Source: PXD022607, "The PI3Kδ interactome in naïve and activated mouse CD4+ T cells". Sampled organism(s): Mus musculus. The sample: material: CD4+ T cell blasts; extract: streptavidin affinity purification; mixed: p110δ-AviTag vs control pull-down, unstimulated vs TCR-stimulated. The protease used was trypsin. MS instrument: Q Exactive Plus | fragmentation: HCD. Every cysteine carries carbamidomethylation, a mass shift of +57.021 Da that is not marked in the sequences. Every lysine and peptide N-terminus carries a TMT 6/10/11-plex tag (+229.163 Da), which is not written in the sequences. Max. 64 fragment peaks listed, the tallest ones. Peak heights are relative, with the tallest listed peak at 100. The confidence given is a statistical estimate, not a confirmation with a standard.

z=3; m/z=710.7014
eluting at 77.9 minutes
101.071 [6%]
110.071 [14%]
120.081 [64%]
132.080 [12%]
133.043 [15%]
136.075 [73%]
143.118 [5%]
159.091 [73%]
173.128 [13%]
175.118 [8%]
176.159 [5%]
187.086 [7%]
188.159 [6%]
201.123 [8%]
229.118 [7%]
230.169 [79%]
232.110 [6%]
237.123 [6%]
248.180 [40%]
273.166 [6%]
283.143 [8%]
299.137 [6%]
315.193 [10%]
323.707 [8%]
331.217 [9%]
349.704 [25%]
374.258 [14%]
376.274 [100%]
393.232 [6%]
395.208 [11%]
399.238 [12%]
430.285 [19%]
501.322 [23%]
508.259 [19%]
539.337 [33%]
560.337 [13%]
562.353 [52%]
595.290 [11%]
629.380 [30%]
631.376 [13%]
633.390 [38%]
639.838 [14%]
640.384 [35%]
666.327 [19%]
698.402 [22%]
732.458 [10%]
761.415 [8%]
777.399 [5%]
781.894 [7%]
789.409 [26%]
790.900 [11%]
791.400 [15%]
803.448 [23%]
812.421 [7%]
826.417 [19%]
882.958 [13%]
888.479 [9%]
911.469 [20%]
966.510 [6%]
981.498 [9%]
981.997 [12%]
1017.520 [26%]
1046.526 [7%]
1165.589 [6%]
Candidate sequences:
  TVAQCVEFYYTYK (99%)
Modifications: only the fixed ones; Calculated mass: 2129.0909 Da; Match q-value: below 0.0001; Protein match: Mitotic deacetylase associated SANT domain protein (Mideas, E9Q2I4); Organism: Mus musculus; Neutral mass: 2129.082 Da; Order not shown by the fragments: none
Explained peaks:
imm. Q 101.071
imm. F 120.081
imm. C(cam) 133.043
imm. Y 136.075
whole tag 230.169
b1+ 331.217
y1+ 376.274
b2+ 430.285
b3+ 501.322
y2+ 539.337
b4+ 629.380
y3+ 640.384
a5+ 761.415
b5+ 789.409
y4+ 803.448
b6+ 888.479
y5+ 966.510
b7+ 1017.520